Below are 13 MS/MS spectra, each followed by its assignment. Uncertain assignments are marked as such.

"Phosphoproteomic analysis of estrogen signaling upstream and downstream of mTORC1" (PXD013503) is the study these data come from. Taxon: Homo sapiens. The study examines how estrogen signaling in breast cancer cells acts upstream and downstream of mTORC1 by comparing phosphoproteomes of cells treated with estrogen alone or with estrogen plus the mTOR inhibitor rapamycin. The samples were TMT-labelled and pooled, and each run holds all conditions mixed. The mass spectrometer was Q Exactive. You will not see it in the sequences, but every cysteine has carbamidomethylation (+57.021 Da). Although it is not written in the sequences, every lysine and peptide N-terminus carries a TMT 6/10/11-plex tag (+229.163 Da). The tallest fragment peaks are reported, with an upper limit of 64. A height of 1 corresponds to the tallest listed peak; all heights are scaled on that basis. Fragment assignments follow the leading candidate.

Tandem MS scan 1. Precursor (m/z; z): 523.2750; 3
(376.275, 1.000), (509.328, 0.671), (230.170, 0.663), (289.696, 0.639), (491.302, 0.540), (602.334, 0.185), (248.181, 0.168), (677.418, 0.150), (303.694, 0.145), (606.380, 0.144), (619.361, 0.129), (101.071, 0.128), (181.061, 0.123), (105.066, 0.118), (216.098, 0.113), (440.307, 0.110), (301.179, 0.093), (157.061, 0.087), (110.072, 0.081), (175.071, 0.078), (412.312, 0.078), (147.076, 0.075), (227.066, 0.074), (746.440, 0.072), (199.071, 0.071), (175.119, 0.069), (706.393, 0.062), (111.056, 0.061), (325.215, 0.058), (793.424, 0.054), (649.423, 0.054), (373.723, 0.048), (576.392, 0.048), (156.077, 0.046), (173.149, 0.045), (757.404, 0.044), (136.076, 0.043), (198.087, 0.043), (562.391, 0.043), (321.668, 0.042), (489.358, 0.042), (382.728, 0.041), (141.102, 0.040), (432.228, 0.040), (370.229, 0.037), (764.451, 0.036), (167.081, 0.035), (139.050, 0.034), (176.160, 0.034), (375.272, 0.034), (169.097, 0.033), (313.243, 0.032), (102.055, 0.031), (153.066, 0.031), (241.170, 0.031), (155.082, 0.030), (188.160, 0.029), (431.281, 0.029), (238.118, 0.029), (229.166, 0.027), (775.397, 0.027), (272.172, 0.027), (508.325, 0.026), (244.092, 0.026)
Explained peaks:
ion	m/z
y(1) +K	376.275
y(2) +D	491.302
y(3) +Q	619.361
y(4) +S	706.393
y(5) +S	793.424
b(2) +PL	440.307
b(5) +S[Phospho]PA	775.397
y(3)-NH3	602.334
y(3)-H2O^2	301.179
b(3)-H3PO4	509.328
b(4)-H3PO4	606.380
b(5)-H3PO4	677.418
b(6)-H3PO4	764.451
a(2)	412.312
internal-PA-CO	141.102
internal-SS-CO	147.076
internal-SS-H2O	157.061
internal-PA	169.097
internal-SS	175.071
internal-SQ-H2O	198.087
internal-SQ	216.098
internal-QD	244.092
imm. Q	101.071
cleaved tag	230.170
Best match: PLS[Phospho]PASSQDK 99%
Mods: phosphorylation on S3 | Molecular formula: C59[13C]8H113N14[15N]2O24P | Calculated mass: 1566.8060 Da | Precursor error: -1.8 ppm | From protein: Signal-transducing adaptor protein 2 (STAP2, Q9UGK3) | Observed mass: 1566.803 Da | Stretches of unproven order: P1-L2, S3-A5

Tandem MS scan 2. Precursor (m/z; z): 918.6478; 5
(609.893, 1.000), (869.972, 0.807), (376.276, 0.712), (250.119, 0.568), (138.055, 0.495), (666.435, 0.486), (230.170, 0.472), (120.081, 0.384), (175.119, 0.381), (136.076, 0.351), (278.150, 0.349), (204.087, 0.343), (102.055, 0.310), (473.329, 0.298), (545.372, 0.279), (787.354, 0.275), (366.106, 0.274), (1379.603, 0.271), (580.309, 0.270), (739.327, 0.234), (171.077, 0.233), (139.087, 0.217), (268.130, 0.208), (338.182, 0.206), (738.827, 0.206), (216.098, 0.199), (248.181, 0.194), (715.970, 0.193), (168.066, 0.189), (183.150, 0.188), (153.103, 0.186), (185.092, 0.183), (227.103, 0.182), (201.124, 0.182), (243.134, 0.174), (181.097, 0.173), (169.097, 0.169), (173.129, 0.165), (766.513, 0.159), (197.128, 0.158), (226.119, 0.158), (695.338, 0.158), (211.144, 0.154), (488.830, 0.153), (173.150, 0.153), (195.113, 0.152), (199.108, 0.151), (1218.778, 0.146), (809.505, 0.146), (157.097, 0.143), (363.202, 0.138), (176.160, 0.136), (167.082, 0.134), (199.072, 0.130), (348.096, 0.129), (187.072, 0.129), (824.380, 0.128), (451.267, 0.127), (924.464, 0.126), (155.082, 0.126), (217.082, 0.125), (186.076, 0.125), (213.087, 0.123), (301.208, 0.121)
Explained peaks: nothing assigned
Best match: unknown
Observed mass: 4588.203 Da

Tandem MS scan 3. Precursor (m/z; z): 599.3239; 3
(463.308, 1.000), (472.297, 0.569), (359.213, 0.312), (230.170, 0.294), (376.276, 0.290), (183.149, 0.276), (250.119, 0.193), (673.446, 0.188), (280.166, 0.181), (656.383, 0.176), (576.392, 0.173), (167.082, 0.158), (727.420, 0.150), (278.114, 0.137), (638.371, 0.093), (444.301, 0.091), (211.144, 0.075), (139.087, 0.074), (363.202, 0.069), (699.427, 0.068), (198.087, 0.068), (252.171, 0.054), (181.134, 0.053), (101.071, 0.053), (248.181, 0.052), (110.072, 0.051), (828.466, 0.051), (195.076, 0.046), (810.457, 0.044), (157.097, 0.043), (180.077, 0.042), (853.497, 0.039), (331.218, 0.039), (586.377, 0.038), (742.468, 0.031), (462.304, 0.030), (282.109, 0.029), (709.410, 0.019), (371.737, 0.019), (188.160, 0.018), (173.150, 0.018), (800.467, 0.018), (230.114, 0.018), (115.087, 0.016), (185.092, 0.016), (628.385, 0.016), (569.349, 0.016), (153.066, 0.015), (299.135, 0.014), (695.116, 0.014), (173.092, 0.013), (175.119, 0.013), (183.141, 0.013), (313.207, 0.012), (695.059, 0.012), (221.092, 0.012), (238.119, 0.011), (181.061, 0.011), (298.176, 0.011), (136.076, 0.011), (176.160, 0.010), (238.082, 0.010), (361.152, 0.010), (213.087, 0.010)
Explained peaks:
ion	m/z
y(1) +K	376.276
y(2) +S	463.308
y(3) +I	576.392
y(4) +P	673.446
b(1) +E	359.213
b(2) +I	472.297
b(3) +P	569.349
b(4) +S	656.383
b(5) +A	727.420
b(6) +T	828.466
y(5)-H3PO4	742.468
y(5)-H3PO4^2	371.737
b(4)-H2O	638.371
b(5)-H2O	709.410
b(6)-H2O	810.457
a(1)	331.218
a(2)	444.301
a(4)	628.385
a(5)	699.427
a(6)	800.467
internal-PS-CO	157.097
internal-PS-H2O	167.082
internal-AT	173.092
internal-IP-CO	183.149
internal-PS	185.092
internal-IP	211.144
internal-TQ	230.114
internal-IPS-H2O	280.166
internal-IPS	298.176
imm. Q	101.071
cleaved tag	230.170
Best match: EIPSATQS[Phospho]PISK 99%
Mods: phosphorylation on S8 | Molecular formula: C70[13C]8H133N16[15N]2O27P | Calculated mass: 1794.9534 Da | Precursor error: -2.0 ppm | From protein: Myb-binding protein 1A (MYBBP1A, Q9BQG0) | Observed mass: 1794.950 Da | Stretches of unproven order: Q7-S8

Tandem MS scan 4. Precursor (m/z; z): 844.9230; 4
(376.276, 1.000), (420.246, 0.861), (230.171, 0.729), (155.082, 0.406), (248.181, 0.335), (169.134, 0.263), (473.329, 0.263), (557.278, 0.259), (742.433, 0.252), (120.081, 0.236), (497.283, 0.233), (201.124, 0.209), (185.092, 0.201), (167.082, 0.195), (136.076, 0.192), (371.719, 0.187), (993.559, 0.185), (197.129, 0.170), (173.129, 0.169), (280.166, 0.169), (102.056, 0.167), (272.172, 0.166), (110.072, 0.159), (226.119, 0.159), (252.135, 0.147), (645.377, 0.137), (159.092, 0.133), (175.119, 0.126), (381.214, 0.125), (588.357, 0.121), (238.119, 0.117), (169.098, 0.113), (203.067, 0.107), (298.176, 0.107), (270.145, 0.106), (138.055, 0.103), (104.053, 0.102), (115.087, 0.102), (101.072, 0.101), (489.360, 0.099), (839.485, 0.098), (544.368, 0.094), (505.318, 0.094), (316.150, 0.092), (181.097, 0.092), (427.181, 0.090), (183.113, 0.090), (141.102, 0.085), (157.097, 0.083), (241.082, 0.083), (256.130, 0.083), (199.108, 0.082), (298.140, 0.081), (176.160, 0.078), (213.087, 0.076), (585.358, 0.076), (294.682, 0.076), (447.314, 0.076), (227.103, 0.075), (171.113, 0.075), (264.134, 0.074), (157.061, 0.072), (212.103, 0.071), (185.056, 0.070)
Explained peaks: nothing assigned
Best match: none found
Observed mass: 3375.663 Da

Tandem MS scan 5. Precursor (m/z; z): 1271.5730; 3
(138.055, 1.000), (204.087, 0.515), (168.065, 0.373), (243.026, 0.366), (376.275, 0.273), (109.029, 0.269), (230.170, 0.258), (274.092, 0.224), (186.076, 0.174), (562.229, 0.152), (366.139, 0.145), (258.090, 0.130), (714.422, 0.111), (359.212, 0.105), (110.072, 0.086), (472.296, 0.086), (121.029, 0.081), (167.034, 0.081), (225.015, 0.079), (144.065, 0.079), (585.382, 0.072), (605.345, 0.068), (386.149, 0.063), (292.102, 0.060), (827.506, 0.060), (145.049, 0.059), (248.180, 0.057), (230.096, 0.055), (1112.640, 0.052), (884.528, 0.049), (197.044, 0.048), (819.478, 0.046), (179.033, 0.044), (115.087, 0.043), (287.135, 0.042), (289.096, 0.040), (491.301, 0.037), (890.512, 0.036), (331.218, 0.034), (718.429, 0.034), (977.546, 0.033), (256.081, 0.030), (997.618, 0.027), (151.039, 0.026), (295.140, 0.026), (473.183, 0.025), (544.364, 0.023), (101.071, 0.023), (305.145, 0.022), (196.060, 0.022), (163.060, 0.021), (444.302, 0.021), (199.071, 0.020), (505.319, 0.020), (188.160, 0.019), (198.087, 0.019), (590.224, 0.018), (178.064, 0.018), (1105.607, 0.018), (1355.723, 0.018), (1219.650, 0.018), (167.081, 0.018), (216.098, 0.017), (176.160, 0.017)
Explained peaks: nothing assigned
Best match: no confident match
Observed mass: 3811.697 Da

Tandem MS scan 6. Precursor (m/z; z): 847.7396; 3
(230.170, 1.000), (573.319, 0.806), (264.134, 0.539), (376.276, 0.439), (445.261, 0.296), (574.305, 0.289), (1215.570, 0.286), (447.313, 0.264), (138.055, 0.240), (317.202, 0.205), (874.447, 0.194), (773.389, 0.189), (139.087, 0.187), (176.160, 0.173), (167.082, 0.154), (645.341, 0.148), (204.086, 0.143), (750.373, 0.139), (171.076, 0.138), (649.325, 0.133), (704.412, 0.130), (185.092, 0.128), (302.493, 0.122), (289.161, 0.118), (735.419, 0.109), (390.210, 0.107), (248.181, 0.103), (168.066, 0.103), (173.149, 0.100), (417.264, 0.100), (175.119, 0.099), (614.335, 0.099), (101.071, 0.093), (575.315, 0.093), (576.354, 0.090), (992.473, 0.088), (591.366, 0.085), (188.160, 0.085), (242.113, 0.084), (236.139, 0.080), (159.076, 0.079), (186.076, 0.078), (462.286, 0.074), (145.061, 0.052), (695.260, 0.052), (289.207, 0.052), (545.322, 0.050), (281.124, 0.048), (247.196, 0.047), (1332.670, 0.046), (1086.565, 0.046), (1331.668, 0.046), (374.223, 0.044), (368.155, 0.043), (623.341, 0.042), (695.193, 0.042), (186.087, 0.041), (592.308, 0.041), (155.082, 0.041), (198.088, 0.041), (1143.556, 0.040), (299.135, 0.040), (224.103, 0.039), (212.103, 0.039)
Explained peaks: nothing assigned
Best match: not identified
Observed mass: 2540.197 Da

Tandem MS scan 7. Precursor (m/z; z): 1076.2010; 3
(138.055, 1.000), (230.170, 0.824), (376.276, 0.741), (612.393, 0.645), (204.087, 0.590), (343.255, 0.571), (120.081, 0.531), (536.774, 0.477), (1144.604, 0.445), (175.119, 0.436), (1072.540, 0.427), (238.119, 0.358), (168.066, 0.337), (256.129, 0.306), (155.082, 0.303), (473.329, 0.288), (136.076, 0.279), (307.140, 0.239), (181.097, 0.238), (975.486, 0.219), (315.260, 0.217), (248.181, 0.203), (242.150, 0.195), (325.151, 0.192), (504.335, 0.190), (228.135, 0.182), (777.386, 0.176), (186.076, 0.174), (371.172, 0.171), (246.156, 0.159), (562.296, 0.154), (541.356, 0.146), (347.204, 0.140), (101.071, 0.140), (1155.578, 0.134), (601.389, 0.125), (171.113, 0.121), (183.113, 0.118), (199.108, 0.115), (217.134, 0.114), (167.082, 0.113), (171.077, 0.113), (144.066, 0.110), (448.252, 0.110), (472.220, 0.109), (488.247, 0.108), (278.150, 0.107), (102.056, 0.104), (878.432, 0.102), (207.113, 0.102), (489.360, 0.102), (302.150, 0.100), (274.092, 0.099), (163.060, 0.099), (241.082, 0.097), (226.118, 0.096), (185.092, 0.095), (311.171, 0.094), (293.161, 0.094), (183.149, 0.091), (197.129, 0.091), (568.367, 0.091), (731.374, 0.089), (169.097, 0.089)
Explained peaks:
ion	m/z
y(1) +R	175.119
y(2) +A	246.156
y(3) +T	347.204
y(4) +T	448.252
y(5) +N	562.296
y(7) +SQ	777.386
y(8) +T	878.432
y(9) +P	975.486
y(9)^2	488.247
y(10) +P	1072.540
y(10)^2	536.774
b(1) +L	343.255
b(3) +PT	541.356
b(4) +A	612.393
b(9)	1144.604
y(11)-H3PO4	1155.578
a(1)	315.260
internal-APG	226.118
internal-PGT-H2O	238.119
internal-PGT	256.129
internal-PFG	302.150
imm. Q	101.071
imm. F	120.081
cleaved tag	230.170
Best match: LPTAPFGCAPGTSFLQVT[Phospho]PPTSQNTTAR 95%
Mods: phosphorylation on T18 | Molecular formula: C136[13C]4H222N36[15N]O46PS | Calculated mass: 3225.5733 Da | Precursor error: +2.5 ppm | From protein: Zinc finger protein 280C (ZNF280C, Q8ND82) | Observed mass: 3225.581 Da | Stretches of unproven order: P2-T3, P5-A9, P10-T18, S22-Q23

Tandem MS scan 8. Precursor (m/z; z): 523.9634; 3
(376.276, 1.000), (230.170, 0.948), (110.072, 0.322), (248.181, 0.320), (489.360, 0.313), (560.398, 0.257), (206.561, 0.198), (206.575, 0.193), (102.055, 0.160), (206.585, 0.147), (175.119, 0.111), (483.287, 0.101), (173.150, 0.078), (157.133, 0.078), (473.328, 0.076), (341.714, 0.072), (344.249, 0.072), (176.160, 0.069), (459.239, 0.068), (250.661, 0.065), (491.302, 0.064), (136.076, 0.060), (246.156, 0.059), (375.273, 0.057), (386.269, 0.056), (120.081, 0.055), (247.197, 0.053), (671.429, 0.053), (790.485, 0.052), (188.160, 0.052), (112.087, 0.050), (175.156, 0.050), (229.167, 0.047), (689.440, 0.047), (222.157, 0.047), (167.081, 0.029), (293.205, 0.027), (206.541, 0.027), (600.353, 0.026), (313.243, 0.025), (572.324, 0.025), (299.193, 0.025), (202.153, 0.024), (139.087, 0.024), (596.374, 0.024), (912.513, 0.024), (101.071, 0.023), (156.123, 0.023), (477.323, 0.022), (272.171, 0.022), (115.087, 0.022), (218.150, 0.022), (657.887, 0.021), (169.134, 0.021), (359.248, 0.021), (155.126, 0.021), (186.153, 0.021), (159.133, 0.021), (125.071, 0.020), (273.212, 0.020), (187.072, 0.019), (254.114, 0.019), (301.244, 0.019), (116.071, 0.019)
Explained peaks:
ion	m/z
y(1) +K	376.276
y(2) +L	489.360
y(3) +A	560.398
y(4) +E	689.440
y(5) +T	790.485
b(1) +R	386.269
b(2)^2 +N	250.661
y(1)-NH3	359.248
y(4)-H2O	671.429
b(2)-NH3	483.287
b(3)-NH3	596.374
b(4)-H3PO4^2	341.714
b(6)-H3PO4	912.513
precursor-H3PO4^3	491.302
imm. E	102.055
imm. R-NH3	112.087
cleaved tag	230.170
Best match: RNLS[Phospho]TEALK 99%
Mods: phosphorylation on S4 | Molecular formula: C59[13C]8H119N16[15N]2O22P | Calculated mass: 1568.8693 Da | Precursor error: -0.6 ppm | From protein: Bridge-like lipid transfer protein family member 2 (BLTP2, Q14667) | Observed mass: 1568.868 Da | Stretches of unproven order: L3-S4

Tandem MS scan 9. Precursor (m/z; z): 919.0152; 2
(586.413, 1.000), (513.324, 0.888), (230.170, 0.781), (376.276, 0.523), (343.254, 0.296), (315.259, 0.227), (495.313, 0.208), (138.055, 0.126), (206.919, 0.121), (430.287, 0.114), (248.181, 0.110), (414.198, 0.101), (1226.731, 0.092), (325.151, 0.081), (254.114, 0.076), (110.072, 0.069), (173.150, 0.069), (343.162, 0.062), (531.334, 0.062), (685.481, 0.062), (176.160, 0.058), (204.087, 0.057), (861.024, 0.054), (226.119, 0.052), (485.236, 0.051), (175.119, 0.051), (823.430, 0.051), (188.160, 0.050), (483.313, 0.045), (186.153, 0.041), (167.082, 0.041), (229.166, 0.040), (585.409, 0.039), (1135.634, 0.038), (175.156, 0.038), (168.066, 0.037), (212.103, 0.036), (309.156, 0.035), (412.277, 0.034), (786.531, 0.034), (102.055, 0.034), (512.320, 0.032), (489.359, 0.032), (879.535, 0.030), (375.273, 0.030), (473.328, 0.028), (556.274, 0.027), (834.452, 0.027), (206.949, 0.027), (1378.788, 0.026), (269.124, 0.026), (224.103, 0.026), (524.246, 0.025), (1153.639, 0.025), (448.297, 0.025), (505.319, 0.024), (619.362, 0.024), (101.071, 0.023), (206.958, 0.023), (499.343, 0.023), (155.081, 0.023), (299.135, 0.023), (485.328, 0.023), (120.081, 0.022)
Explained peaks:
ion	m/z
y(1) +K	376.276
y(2) +I	489.359
y(3) +P	586.413
y(4) +V	685.481
y(5) +T	786.531
y(9)	1226.731
b(1) +I	343.254
b(2) +S	430.287
b(2)-H2O	412.277
b(3)-H3PO4	513.324
b(9)-H3PO4	1153.639
a(1)	315.259
internal-PQ	226.119
imm. Q	101.071
cleaved tag	230.170
Best match: IST[Phospho]PQTNTVPIK 85%; ISTPQT[Phospho]NTVPIK 15%
Too few site-determining ions to place the modification firmly.
Mods: phosphorylation on T3 | Molecular formula: C73[13C]8H140N17[15N]2O26P | Calculated mass: 1836.0164 Da | Precursor error: -0.3 ppm | From protein: WW domain-containing adapter protein with coiled-coil (WAC, Q9BTA9) | Observed mass: 1836.016 Da | Stretches of unproven order: P4-N7

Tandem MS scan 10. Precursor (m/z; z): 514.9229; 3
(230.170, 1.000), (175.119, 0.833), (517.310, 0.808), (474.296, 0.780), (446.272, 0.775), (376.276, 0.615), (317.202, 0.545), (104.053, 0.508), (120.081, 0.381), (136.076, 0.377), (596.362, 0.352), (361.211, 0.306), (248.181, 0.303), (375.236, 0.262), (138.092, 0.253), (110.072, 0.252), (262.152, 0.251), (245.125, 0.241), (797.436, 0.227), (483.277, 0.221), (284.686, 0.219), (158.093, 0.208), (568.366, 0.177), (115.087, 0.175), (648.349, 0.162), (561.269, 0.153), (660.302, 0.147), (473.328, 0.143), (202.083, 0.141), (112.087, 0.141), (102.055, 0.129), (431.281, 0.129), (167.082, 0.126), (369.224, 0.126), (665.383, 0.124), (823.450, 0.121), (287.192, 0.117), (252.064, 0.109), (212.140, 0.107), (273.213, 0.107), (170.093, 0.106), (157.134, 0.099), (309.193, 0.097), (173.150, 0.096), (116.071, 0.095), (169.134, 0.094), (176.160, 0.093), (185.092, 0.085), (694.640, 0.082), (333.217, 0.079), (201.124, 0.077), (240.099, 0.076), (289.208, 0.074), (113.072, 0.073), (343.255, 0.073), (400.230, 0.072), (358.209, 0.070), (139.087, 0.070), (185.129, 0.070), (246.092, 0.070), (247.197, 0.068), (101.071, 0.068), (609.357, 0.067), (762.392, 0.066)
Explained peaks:
ion	m/z
y(1) +R	175.119
y(2) +S	262.152
y(3) +L	375.236
y(4) +A	446.272
y(5) +A	517.310
y(6) +M	648.349
y(7) +N	762.392
b(1) +S	317.202
y(1)-NH3	158.093
y(2)-NH3	245.125
y(3)-NH3	358.209
b(3)-H3PO4	483.277
b(4)-H3PO4	596.362
b(6)-H3PO4	797.436
a(1)	289.208
imm. M	104.053
imm. R-NH3	112.087
cleaved tag	230.170
Best match: SPS[Phospho]ISNMAALSR 80%; SPSIS[Phospho]NMAALSR 15%
Too few site-determining ions to place the modification firmly.
From protein: Anaphase-promoting complex subunit 1 (ANAPC1, Q9H1A4) | Observed mass: 1541.747 Da

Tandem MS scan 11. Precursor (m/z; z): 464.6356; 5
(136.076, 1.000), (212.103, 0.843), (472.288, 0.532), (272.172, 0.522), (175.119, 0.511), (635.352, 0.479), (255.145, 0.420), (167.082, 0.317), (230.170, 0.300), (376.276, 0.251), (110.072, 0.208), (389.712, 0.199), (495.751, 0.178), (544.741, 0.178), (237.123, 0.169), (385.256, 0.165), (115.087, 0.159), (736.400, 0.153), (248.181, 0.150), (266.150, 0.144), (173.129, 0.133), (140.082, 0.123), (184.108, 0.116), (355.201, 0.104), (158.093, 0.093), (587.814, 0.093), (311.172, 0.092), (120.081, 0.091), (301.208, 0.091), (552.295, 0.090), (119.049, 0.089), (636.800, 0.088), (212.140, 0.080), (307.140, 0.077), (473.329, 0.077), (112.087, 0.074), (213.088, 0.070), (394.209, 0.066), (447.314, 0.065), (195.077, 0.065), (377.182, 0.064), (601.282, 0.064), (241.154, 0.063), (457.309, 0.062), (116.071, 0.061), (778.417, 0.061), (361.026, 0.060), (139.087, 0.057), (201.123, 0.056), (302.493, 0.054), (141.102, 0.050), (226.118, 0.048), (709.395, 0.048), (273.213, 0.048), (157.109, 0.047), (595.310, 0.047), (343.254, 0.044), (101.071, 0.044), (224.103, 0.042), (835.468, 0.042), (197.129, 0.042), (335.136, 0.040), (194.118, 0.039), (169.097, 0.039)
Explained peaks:
ion	m/z
y(1) +R	175.119
y(2) +P	272.172
y(3) +L	385.256
y(4) +S	472.288
y(5) +Y	635.352
y(6) +T	736.400
y(7) +V	835.468
b(1) +A	301.208
b(2) +R	457.309
b(4) +HD	709.395
b(4)^2	355.201
b(7)^2 +S[Phospho]PD	544.741
b(8)^2 +L	601.282
b(9)^2 +A	636.800
y(1)-H2O	157.109
y(1)-NH3	158.093
y(2)-NH3	255.145
b(5)-H3PO4	778.417
b(5)-H3PO4^2	389.712
b(7)-H3PO4^2	495.751
b(8)-H3PO4^2	552.295
b(9)-H3PO4^2	587.814
a(1)	273.213
internal-AP-CO	141.102
internal-AP	169.097
internal-VT-CO	173.129
internal-PN-CO	184.108
internal-VT	201.123
internal-PN	212.103
internal-PD	213.088
internal-PNV	311.172
imm. H	110.072
imm. R-NH3	112.087
imm. Y	136.076
cleaved tag	230.170
Best match: ARHDS[Phospho]PDLAPNVTYSLPR picked at isotope +1 99%
Mods: phosphorylation on S5 | Molecular formula: C95[13C]4H158N28[15N]O33P | Calculated mass: 2317.1419 Da | From protein: BUD13 homolog (BUD13, Q9BRD0) | Observed mass: 2318.142 Da (M+1 peak) | Stretches of unproven order: H3-D4, S5-D7, P10-N11

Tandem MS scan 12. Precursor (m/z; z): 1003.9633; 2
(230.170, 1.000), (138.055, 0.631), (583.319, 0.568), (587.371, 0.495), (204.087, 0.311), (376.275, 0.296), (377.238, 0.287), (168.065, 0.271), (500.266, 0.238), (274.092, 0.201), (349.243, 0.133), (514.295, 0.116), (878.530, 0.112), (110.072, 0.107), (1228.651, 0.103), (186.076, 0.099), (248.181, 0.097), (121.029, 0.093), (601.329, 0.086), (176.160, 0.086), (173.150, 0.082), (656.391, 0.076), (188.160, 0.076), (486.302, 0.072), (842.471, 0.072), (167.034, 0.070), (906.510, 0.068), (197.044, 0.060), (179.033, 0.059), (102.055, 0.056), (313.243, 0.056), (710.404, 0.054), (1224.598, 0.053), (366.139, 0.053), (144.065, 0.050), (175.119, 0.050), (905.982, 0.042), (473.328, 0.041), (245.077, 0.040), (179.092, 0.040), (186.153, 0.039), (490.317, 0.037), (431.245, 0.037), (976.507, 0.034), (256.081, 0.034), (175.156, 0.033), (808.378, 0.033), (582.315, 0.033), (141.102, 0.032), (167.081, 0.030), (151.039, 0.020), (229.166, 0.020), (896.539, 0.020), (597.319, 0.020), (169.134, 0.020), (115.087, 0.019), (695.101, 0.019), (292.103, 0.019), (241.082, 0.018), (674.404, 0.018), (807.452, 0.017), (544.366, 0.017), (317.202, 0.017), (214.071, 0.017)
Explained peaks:
ion	m/z
y(1) +K	376.275
y(2) +N	490.317
y(3) +P	587.371
b(1) +F	377.238
b(2) +H	514.295
y(4)-H3PO4	656.391
y(5)-H3PO4	842.471
y(9)-H3PO4	1228.651
b(3)-H3PO4	583.319
a(1)	349.243
a(2)	486.302
imm. H	110.072
cleaved tag	230.170
Best match: FHS[Phospho]PSTTWS[Phospho]PNK 80%
Observed mass: 2005.912 Da

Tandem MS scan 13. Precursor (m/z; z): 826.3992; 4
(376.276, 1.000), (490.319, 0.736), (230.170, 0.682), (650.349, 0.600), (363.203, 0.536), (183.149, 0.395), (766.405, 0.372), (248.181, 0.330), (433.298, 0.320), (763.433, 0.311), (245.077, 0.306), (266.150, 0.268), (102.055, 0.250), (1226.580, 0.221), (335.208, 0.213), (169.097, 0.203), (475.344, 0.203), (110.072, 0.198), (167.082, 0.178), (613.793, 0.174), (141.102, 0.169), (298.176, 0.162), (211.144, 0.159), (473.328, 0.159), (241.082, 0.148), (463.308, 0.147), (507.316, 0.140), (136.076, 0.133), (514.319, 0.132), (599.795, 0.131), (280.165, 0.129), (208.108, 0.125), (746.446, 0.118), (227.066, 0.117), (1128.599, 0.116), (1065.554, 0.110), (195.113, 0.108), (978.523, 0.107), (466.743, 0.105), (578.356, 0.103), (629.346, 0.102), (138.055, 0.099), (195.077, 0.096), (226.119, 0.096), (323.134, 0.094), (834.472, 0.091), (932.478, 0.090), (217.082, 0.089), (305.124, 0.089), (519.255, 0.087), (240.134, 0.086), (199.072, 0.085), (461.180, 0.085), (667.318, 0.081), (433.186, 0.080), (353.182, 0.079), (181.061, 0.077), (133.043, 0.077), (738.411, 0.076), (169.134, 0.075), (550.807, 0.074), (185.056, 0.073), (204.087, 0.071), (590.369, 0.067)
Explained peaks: nothing assigned
Best match: none found
Observed mass: 3301.568 Da